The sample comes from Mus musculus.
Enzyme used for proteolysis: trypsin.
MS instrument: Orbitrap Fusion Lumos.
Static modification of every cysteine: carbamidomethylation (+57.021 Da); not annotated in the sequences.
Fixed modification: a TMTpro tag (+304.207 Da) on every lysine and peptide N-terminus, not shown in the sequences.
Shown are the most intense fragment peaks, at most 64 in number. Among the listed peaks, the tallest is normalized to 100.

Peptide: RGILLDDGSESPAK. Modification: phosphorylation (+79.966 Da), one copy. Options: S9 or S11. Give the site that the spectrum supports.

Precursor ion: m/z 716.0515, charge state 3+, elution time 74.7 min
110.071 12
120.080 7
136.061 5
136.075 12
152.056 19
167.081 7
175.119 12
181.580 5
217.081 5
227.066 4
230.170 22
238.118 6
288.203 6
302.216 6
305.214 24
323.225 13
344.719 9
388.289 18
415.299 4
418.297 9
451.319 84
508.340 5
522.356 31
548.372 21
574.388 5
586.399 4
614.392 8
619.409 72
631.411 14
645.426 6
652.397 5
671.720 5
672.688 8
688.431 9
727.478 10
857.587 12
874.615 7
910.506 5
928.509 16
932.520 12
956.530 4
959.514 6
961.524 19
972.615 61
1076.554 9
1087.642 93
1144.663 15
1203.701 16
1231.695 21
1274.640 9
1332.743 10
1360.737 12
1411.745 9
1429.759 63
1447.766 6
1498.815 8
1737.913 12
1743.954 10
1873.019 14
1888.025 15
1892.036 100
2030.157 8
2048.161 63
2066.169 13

When tested against b9 at 1231.695 and b10 at 1360.737, the placement at S11 holds and the placement at S9 does not. Site assignment: S11 (RGILLDDGSES[+79.9663]PAK).

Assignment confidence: 0.99
Ions assigned: b7 1087.64; y1 451.32; y3 619.41; b11-H3PO4 1429.76; b6 972.62; y2 522.36; tag ion 305.21; b9 1231.70; y7-H3PO4 961.52; a9 1203.70; b8 1144.66; b10 1360.74; b5 857.59; b4-NH3 727.48; a10 1332.74; y8-H3PO4 1076.55; y4-H3PO4 688.43; y4-H3PO4++ 344.72; b3-NH3 614.39; int SE 217.08